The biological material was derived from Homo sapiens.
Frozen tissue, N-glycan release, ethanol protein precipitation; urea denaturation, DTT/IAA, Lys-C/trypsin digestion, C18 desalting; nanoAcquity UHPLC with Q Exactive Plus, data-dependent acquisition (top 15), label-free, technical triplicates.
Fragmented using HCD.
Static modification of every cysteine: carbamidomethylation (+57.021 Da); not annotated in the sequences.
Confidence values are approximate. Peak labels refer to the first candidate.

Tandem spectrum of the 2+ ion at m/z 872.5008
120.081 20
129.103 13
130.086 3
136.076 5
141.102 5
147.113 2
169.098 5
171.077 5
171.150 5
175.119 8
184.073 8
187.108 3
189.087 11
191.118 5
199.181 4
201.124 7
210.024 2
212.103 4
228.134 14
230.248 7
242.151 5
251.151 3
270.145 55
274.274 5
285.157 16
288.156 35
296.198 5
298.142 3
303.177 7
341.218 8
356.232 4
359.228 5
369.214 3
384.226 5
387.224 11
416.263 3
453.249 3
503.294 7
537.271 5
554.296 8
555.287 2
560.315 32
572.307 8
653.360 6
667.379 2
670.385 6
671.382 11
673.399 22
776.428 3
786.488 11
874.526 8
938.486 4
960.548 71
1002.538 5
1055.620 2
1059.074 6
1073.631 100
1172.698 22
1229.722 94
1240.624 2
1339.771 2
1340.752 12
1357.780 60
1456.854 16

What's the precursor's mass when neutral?
Applying (m/z − 1.00728) × 2 yields 1742.987 Da.

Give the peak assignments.
1073.63 [y11] | 1229.72 [y13] | 960.55 [y10] | 1357.78 [y14] | 270.15 [b3-H2O] | 288.16 [b3] | 560.32 [y6] | 1172.70 [y12] | 673.40 [y7] | 285.16 [internal VQG] | 1456.85 [y15] | 228.13 [internal VQ] | 1340.75 [y14-NH3] | 786.49 [y8] | 189.09 [b2] | 387.22 [b4] | 572.31 [b6] | 175.12 [y1] | 554.30 [b6-H2O] | 303.18 [y3] | 503.29 [y5] | 201.12 [internal LS] | 653.36 [b7-H2O] | 670.39 [y14-H2O 2+] | 242.15 [internal LGA] | 169.10 [internal SV-H2O] | 359.23 [a4] | 384.23 [internal VVQG] | 171.08 [b2-H2O] | 187.11 [internal SV] | 416.26 [y4] | 369.21 [b4-H2O] | 1339.77 [y14-H2O] | 1055.62 [y11-H2O]

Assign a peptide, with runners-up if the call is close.
TSVVQGVLSSLLGSLGAR
How sure: very strong, 99%
Could also be: n/a

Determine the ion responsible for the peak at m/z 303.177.
m/z 303.177 represents y3, namely the last 3 residues (GAR), charge 1+.

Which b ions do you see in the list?
b2, b3, b4 and b6.

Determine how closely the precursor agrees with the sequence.
With a calculated m/z of 872.5018, the error comes to -1.1 ppm.

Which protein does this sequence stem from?
Large proline-rich protein BAG6 (BAG6, P46379), residues 702 to 719.